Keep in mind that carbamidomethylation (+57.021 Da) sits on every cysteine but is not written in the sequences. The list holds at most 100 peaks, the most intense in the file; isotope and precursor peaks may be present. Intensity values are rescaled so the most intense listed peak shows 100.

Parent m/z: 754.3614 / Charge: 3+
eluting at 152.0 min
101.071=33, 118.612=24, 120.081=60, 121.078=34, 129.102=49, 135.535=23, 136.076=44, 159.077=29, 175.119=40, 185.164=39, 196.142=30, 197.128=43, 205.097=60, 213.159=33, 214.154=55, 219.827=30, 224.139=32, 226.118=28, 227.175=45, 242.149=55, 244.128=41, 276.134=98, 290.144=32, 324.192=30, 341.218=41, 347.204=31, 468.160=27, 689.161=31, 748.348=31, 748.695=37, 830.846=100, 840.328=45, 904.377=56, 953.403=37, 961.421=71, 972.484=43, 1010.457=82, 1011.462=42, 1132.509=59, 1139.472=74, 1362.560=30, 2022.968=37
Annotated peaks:
ion	m/z
y1+	175.119
y2+	290.144
y6+	840.328
y7+	953.403
y9+	1139.472
y13++	830.846
y14++	904.377
y16++	1010.457
b2+	242.149
b3+	341.218
b2-H2O+	224.139
b3-NH3+	324.192
a1+	101.071
a2+	214.154
prec-H2O+++	748.348
int. LV-CO	185.164
int. LV	213.159
int. DK	244.128
imm. F	120.081
imm. Y	136.076
Sequence: QLVLFYDDKGELNCFEDR
Est. probability: 99%
Elemental formula: C100H149N25O33S
Bond coverage: 9 of 17
From protein: Rieske domain-containing protein (LOC112288693, A0A2K1JUI8)
Residues: 142-159
Order not fixed by the main ion series: Q1-L2, Y6-K9, G10-E11, N13-E16

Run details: The sample comes from Physcomitrium patens. Proteins were subjected to digestion with trypsin. The spectra come from Q Exactive, and fragmentation was by HCD.